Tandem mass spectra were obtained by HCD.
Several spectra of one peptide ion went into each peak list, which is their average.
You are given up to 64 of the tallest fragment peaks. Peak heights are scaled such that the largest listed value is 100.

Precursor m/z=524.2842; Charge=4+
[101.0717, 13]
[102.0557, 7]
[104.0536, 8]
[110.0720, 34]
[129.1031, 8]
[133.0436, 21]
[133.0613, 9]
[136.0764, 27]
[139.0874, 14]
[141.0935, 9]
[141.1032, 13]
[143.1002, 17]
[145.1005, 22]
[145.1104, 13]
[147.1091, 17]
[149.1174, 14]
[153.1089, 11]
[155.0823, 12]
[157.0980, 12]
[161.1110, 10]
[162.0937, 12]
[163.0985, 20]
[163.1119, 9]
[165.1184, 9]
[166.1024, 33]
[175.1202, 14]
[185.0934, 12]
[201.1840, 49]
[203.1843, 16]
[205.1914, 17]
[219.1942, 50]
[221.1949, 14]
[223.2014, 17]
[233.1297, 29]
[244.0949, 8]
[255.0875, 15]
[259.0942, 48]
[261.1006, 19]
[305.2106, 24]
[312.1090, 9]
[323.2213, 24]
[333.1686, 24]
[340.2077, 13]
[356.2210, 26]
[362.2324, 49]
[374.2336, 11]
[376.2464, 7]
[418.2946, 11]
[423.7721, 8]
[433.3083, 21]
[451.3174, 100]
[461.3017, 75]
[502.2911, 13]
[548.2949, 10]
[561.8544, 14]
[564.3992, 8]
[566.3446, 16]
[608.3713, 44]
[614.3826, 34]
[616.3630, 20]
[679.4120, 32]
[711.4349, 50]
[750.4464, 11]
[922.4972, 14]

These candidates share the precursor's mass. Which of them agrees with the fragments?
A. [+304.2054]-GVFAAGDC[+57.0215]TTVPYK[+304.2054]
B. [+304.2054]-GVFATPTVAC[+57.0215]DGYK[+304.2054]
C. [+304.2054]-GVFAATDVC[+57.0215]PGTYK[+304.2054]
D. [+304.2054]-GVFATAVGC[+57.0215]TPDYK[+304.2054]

A, [+304.2054]-GVFAAGDC[+57.0215]TTVPYK[+304.2054]. The b and y ions that match come to 10 for A, 6 for B, 7 for C and 6 for D.

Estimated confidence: 99%
What each peak is: 133.04 imm. C(cam); 136.08 imm. Y; 244.09 internal AGD; 305.21 cleaved tag; 356.22 y3++; 362.23 b1; 433.31 a2; 451.32 y1; 461.30 b2; 608.37 b3; 614.38 y2; 679.41 b4; 711.43 y3; 750.45 b5; 922.50 b7